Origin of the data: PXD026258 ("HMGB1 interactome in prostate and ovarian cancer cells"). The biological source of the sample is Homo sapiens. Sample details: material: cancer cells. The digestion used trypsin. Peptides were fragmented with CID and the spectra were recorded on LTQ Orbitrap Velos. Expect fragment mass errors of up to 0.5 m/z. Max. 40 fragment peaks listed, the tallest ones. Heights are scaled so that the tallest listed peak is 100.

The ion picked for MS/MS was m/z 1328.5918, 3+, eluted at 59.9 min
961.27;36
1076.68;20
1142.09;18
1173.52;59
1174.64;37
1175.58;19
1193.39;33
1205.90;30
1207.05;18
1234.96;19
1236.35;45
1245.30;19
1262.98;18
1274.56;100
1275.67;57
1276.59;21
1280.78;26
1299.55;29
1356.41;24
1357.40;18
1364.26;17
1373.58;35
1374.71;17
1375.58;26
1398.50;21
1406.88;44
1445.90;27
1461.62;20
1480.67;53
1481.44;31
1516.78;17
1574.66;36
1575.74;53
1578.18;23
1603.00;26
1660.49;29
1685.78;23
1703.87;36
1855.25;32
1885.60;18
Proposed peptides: {"YLMEEDEDAYKKQFSQYIKNSVTPDMMEEMYK": "90%"}
Modified residues: none | Calculated mass: 3982.7661 Da | Error: -3.1 ppm | Source protein: Large ribosomal subunit protein uL18 (RPL5, P46777) | Species: Homo sapiens | Measured neutral mass: 3982.754 Da | Residues the ladder does not order: Y1-D8, A9-K11, Q13-K19, P24-D25, M27-K32
Annotation: y7 = 961.27, y9 = 1173.52, y9+i = 1174.64, b19²⁺ = 1205.90, y20²⁺ = 1234.96, b20²⁺ = 1262.98, y10 = 1274.56, y10+i = 1275.67, y21²⁺ = 1299.55, y11 = 1373.58, y11+i = 1374.71, b24-H2O²⁺ = 1445.90, y24²⁺ = 1480.67, y13 = 1574.66, b26²⁺ = 1578.18, y14-NH3 = 1685.78